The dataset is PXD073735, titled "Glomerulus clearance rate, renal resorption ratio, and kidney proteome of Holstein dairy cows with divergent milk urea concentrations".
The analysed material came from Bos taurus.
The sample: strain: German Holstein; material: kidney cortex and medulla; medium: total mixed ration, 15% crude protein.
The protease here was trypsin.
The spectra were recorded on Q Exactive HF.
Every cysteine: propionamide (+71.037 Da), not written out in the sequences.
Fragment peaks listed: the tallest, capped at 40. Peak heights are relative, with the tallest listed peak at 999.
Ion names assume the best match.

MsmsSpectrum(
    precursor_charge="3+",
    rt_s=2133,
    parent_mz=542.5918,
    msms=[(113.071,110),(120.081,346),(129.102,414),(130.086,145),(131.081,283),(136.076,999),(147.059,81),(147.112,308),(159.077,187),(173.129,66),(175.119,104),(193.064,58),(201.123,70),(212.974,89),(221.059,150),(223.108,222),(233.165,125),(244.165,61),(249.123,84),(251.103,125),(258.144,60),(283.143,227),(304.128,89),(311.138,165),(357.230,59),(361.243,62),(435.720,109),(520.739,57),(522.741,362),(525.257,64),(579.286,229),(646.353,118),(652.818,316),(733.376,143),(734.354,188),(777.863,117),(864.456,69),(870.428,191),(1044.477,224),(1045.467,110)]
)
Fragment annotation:
m/z 136.076: immonium Y
m/z 129.102: y1-H2O
m/z 522.741: y8 2+
m/z 120.081: immonium F
m/z 652.818: y10 2+
m/z 147.112: y1
m/z 131.081: a2
m/z 579.286: y9 2+
m/z 283.143: internal-YF-CO
m/z 1044.477: y8
m/z 223.108: internal-SY-CO
m/z 870.428: y7
m/z 734.354: y11 2+
m/z 159.077: b2
m/z 311.138: internal-YF
m/z 130.086: y1-NH3
m/z 733.376: y6
m/z 251.103: internal-SY
m/z 777.863: y12 2+
m/z 435.720: y7 2+
m/z 304.128: b3-H2O
m/z 361.243: y3
Peptide: ASYFICHDQETIK
How sure: 0.99
Molecular formula: C72H108N18O23S
Calculated monoisotopic mass: 1624.7555 Da
Explained intensity: 78%
Bond coverage: 9 of 12
Protein match: PGM2 protein (PGM2, A6QQ11)
Protein positions: 494-506
Organism: Bos taurus